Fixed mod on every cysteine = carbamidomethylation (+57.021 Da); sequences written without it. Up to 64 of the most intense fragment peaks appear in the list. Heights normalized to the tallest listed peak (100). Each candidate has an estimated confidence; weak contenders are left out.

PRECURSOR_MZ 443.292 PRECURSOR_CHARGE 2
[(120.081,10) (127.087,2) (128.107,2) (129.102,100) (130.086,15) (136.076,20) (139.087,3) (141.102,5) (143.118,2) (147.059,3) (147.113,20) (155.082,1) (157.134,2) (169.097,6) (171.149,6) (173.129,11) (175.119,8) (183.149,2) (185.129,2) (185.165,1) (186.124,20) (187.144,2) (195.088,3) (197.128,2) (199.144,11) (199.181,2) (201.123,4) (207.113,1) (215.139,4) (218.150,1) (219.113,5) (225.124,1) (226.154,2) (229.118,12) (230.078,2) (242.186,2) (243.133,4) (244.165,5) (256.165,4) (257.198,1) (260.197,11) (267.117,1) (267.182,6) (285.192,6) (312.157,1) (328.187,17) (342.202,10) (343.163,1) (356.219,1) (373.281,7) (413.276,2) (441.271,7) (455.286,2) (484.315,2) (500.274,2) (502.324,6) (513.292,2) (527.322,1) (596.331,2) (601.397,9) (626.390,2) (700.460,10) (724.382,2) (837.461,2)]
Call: GKVVELLK
Reliability: 99%
Close rivals: nothing close
Theoretical neutral mass: 884.5695 Da; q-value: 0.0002; Residues whose order the peaks leave open: G1-K2
Ion assignments: 147.11 -> y1; 260.20 -> y2; 373.28 -> y3; 502.32 -> y4; 601.40 -> y5; 700.46 -> y6; 186.12 -> b2; 285.19 -> b3; 626.39 -> b6; 129.10 -> y1-H2O; 130.09 -> y1-NH3; 242.19 -> y2-H2O; 484.32 -> y4-H2O; 169.10 -> b2-NH3; 267.18 -> b3-H2O; 257.20 -> a3; 328.19 -> internal VVE; 342.20 -> internal VEL; 356.22 -> internal ELL; 441.27 -> internal VVEL; 455.29 -> internal VELL

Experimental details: Digestion enzyme: trypsin. Analysis was carried out on Q Exactive.